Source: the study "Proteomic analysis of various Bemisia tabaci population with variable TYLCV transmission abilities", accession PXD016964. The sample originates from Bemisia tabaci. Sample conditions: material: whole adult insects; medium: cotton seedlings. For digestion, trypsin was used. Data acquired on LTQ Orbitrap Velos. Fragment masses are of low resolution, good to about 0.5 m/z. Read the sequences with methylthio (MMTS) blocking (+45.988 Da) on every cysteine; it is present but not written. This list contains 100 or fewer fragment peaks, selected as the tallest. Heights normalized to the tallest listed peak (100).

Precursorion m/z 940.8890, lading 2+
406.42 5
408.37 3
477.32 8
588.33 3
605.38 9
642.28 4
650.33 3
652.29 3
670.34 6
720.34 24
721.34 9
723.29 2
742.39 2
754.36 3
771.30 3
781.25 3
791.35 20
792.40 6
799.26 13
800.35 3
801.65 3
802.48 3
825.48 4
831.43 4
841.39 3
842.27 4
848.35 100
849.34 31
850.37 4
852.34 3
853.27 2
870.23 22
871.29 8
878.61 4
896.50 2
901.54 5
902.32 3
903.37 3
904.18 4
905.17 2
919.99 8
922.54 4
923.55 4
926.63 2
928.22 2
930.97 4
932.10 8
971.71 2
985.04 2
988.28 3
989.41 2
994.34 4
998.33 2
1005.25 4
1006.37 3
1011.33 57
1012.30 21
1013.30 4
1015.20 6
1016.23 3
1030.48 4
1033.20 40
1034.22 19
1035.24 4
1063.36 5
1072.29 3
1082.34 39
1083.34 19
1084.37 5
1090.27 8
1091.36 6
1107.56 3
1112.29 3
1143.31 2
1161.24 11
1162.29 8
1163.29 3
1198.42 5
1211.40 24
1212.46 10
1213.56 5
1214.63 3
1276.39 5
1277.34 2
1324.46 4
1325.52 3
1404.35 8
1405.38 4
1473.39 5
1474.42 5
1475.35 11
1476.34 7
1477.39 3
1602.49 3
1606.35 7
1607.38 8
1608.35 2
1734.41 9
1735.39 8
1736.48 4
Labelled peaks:
y8	848.35
y9	1011.33
b8	1033.20
y10	1082.34
y8 isotope	849.34
y6	720.34
y11	1211.40
b7	870.23
y9 isotope	1012.30
y7	791.35
b8 isotope	1034.22
y10 isotope	1083.34
b6	799.26
b13	1475.35
b10	1161.24
y11 isotope	1212.46
b15	1734.41
y5	605.38
y6 isotope	721.34
b10 isotope	1162.29
b9	1090.27
y4	477.32
b15 isotope	1735.39
b14 isotope	1607.38
b12	1404.35
b7 isotope	871.29
b13 isotope	1476.34
b14	1606.35
y7 isotope	792.40
b9 isotope	1091.36
b8-H2O	1015.20
y13 isotope	1474.42
y13	1473.39
b11	1276.39
y9-NH3	994.34
b12 isotope	1405.38
a7	842.27
y12	1324.46
b6 isotope	800.35
b9-H2O	1072.29
a6	771.30
b6-H2O	781.25
y12 isotope	1325.52
b8-H2O isotope	1016.23
y14	1602.49
b7-H2O	852.34
b11 isotope	1277.34
b10-H2O	1143.31
Candidate sequences:
1) FMECLEAYGADQAMQK [0.99]
Share of listed intensity explained: 77% | Bonds covered: 14 of 15 | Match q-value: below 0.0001 | Organism: Bemisia tabaci | Neutral mass: 1879.763 Da